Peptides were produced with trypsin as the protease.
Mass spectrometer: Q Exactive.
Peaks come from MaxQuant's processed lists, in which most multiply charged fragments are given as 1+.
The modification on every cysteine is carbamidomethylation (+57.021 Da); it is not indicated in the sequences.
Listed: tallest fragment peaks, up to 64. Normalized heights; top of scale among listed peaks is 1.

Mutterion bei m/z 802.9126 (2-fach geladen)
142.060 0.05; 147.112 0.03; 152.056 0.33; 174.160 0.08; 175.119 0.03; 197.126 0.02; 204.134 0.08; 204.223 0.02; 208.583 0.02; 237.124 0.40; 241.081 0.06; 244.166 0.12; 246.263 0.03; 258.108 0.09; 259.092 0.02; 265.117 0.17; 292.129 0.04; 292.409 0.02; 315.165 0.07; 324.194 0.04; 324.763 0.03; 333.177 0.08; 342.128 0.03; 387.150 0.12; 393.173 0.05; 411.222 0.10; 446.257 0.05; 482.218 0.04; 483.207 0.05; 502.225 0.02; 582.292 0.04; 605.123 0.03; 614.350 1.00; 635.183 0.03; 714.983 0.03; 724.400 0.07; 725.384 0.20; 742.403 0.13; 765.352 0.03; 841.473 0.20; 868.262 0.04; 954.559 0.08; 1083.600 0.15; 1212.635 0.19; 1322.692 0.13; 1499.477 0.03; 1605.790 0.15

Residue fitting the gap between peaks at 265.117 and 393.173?
Difference 128.056, in line with glutamine (Q) (residue mass 128.059).

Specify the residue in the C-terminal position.
Lysine, i.e. K.

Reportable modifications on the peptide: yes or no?
The answer is no.

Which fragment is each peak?
- y1 +K, 147.112
- y2 +G, 204.134
- y3 +E, 333.177
- y4 +L, 446.257
- y6 +PA, 614.350
- y7 +Q, 742.403
- y8 +V, 841.473
- y9 +L, 954.559
- y10 +E, 1083.600
- y11 +E, 1212.635
- b2 +TY, 265.117
- b3 +Q, 393.173
- y3-H2O, 315.165
- y7-H2O, 724.400
- y7-NH3, 725.384
- y12-H2O, 1322.692
- a2, 237.124
- internal-EE-H2O, 241.081
- internal-QE, 258.108
- internal-EE, 259.092
- internal-YQ, 292.129
- internal-QEE, 387.150
- internal-PALE, 411.222

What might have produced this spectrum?
1. TYQEELVQPALEGK - 99%